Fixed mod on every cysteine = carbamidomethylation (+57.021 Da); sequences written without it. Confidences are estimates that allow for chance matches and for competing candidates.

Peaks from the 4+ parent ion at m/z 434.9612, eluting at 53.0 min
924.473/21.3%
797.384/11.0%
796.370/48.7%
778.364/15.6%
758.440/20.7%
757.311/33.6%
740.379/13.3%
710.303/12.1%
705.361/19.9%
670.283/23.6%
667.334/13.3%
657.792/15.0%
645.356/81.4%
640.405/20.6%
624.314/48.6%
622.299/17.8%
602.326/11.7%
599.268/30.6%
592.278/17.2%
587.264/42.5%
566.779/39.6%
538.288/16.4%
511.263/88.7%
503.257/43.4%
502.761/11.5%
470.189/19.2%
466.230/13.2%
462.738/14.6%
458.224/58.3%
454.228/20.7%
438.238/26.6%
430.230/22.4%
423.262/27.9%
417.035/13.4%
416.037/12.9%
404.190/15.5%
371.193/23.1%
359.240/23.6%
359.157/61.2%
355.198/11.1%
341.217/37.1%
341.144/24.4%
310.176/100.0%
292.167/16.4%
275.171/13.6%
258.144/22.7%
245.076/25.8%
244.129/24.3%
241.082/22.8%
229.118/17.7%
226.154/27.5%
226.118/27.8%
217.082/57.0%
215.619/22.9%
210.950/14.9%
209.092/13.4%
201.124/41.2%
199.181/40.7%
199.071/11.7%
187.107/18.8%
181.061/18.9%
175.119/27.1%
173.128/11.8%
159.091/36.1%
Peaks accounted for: 310.176 = y2, 423.262 = y3, 538.288 = y4, 667.334 = y5, 796.370 = y6, 924.473 = y7, 462.738 = y7 2+, 511.263 = y8 2+, 244.129 = b2, 359.157 = b3, 458.224 = b4, 587.264 = b5, 657.792 = b11 2+, 292.167 = y2-H2O, 778.364 = y6-H2O, 454.228 = y7-NH3 2+, 566.779 = y9-H2O 2+, 226.118 = b2-H2O, 341.144 = b3-H2O, 430.230 = a4, 355.198 = internal-EPK, 599.268 = internal-PKEED
Match: DKDVEEPKEEDIYK (0.99)
Error: +0.3 ppm
Bonds covered: 11 of 13

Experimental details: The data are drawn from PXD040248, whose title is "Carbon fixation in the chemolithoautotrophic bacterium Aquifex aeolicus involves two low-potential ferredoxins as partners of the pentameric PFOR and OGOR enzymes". The sample originates from Aquifex aeolicus. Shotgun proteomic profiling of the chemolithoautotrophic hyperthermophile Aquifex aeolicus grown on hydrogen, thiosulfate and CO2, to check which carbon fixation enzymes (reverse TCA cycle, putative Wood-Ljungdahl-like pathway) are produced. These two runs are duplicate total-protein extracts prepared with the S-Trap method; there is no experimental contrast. The sample: strain: VF5; material: cells; medium: SME mineral medium with thiosulfate under H2/CO2; time: late exponential phase; extract: total protein extract (5% SDS), S-Trap digestion. Digest: trypsin. Fragment spectra were generated by HCD and measured on Q Exactive.